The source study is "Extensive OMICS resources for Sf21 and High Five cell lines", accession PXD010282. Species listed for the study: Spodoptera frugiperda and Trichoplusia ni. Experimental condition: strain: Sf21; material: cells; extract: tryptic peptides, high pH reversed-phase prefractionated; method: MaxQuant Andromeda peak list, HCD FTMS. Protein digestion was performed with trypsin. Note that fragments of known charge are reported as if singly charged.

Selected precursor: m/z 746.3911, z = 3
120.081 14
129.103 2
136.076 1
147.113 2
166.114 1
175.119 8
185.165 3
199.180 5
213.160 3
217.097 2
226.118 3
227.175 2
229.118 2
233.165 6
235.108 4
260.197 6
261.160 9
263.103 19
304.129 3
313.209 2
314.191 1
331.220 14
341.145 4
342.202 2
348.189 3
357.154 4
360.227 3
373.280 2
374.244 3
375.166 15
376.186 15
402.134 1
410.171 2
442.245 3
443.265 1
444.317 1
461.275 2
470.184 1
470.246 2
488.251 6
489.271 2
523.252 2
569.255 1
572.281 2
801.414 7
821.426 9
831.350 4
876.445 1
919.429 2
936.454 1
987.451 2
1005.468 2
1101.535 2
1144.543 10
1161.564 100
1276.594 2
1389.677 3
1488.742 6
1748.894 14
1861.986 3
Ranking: {"FDLIFLVLDPQDEVFDRR": "firm, 99%"}
Molecular formula: C104H157N25O30; Monoisotopic mass: 2236.1528 Da; Share of listed intensity explained: 81%; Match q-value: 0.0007; Measured neutral mass: 2236.151 Da
Assignments: y1+ 175.119, y2+ 331.220, y2++ 166.114, y6+ 821.426, y7+ 936.454, y9+ 1161.564, y10+ 1276.594, y11+ 1389.677, y12+ 1488.742, y13++ 801.414, y14+ 1748.894, y15+ 1861.986, b2+ 263.103, b3+ 376.186, b4+ 489.271, y2-H2O+ 313.209, y2-NH3+ 314.191, y7-NH3+ 919.429, y9-NH3+ 1144.543, y9-H2O++ 572.281, a2+ 235.108, a3+ 348.189, a4+ 461.275, int(LV-CO) 185.165, int(LI-CO) 199.180, int(LV) 213.160, int(PQ) 226.118, int(LI) 227.175, int(DL) 229.118, int(IF-CO) 233.165, int(IF) 261.160, int(DPQ) 341.145, int(DLI) 342.202, int(FLV) 360.227, int(LIF) 374.244, int(PQDEV) 569.255, Imm-F 120.081